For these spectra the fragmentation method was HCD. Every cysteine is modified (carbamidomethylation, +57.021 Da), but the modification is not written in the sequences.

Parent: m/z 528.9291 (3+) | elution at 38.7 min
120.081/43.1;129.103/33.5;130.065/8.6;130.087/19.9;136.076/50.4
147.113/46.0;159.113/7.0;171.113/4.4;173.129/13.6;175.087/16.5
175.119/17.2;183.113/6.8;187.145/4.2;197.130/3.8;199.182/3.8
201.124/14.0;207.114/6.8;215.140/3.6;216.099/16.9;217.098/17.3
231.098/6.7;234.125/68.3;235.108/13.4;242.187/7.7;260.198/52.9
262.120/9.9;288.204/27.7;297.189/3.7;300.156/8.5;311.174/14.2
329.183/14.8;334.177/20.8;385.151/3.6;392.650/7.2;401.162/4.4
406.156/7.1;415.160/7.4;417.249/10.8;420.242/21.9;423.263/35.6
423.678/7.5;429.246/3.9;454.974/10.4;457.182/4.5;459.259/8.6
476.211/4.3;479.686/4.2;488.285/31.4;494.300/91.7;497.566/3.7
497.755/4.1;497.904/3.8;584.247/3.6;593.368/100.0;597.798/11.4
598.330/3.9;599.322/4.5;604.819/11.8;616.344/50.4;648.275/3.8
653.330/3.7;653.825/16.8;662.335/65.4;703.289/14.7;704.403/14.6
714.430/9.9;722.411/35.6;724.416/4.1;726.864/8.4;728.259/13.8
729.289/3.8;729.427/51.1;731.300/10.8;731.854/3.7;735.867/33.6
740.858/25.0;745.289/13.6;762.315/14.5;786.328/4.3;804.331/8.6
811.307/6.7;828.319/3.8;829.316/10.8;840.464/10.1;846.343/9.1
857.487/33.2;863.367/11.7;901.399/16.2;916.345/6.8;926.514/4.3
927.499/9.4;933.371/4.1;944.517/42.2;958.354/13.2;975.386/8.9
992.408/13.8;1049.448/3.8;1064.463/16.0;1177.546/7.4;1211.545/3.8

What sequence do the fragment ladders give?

The precursor m/z of 528.9291 at charge 3+ translates to a neutral mass of 1583.765 Da.

The y series goes from the C-terminus, and its starting value is water plus a proton (19.018):
y1 147.113: +128.095 = K
y2 260.198: +113.085 = L/I
y3 423.263: +163.065 = Y
y4 494.300: +71.037 = A
y5 593.368: +99.068 = V
y6 722.411: +129.043 = E
From the final y ion to the full peptide (MH+): 862.36 = a stretch of undetermined residues

b series from the N-terminal end, starting value H+ (1.007):
b2 262.120: +261.113 = a gap that may be F + N (this step gives no order)
b? 648.275: +386.155 = a stretch of undetermined residues
b? 762.315: +114.040 = N
b? 863.367: +101.052 = T
b? 992.408: +129.041 = E

Combined: (261.113 Da)(386.155 Da)NTEVAYLK. These steps give only the mass of each gap. L is written for L/I.

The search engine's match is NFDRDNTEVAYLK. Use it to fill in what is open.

261.113: NF, 261.111 by calculation
386.155: DRD, 386.155 by calculation
Its calculated mass is 1583.758 Da, and the precursor gives 1583.765.

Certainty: 99%
Fragment assignments: 120.081 (imm(F)) | 129.103 (y1-H2O+) | 130.087 (y1-NH3+) | 136.076 (imm(Y)) | 147.113 (y1+) | 171.113 (int VA) | 207.114 (int AY-CO) | 216.099 (int NT) | 231.098 (int TE) | 234.125 (a2+) | 235.108 (int AY) | 242.187 (y2-H2O+) | 260.198 (y2+) | 262.120 (b2+) | 297.189 (y5++) | 300.156 (int EVA) | 334.177 (int VAY) | 423.263 (y3+) | 423.678 (b7-NH3++) | 494.300 (y4+) | 593.368 (y5+) | 604.819 (y10++) | 648.275 (b5+) | 653.330 (y11-H2O++) | 653.825 (y11-NH3++) | 662.335 (y11++) | 704.403 (y6-H2O+) | 722.411 (y6+) | 726.864 (y12-H2O++) | 735.867 (y12++) | 745.289 (b6-NH3+) | 762.315 (b6+) | 846.343 (b7-NH3+) | 863.367 (b7+) | 975.386 (b8-NH3+) | 992.408 (b8+)